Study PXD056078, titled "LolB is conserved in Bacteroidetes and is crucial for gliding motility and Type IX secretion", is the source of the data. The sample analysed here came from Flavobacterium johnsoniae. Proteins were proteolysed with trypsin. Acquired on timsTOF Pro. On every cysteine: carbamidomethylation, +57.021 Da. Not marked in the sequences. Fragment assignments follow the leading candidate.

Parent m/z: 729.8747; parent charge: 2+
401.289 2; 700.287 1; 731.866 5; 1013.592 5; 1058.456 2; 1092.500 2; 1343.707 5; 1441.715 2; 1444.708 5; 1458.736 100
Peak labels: {"401.289": "y3+", "1013.592": "y8+", "1343.707": "y11+", "1058.456": "b9+", "1458.736": "precursor+"}
Best hit: DSNEPRPFDILR (prob. 0.90)
PTMs: none | Elemental formula: C63H99N19O21 | Monoisotopic mass: 1457.7263 Da | Source protein: Iron complex outermembrane recepter protein (SAMN05444388_103414, A0A1M5LCE9) | Order taken from the database: S2-E4, P5-D9, I10-R12